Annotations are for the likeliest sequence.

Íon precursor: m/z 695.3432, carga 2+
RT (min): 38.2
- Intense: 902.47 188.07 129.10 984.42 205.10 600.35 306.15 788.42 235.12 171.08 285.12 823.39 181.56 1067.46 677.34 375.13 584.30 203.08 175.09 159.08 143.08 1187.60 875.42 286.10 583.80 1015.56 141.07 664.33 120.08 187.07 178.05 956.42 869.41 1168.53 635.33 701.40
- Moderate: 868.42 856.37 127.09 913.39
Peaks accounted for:
m/z 175.09: a2
m/z 203.08: b2
m/z 375.13: b4
m/z 600.35: y5
m/z 701.40: y6
m/z 788.42: y7
m/z 902.47: y8
m/z 1015.56: y9
m/z 1187.60: y11
Suggested sequence: MAGDINSTPTLNR
ID confidence: very high, 99%
Modified residues: none; Theoretical neutral mass: 1388.6718 Da; Precursor error: +0.0 ppm; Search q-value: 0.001; Protein match: Adhesion G protein-coupled receptor L1 (ADGRL1, O94910); Location: 1166-1178; Neutral mass: 1388.672 Da; Residues whose order the peaks leave open: M1-A2, G3-D4, P9-R13

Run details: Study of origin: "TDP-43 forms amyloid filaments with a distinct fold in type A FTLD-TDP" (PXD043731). Species: Homo sapiens. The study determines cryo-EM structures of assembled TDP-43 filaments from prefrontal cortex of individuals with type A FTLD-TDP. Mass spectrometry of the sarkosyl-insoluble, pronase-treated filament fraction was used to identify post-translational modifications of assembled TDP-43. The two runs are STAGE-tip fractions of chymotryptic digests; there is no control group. Proteins were proteolysed with chymotrypsin. Which instrument and fragmentation? Orbitrap Eclipse and HCD.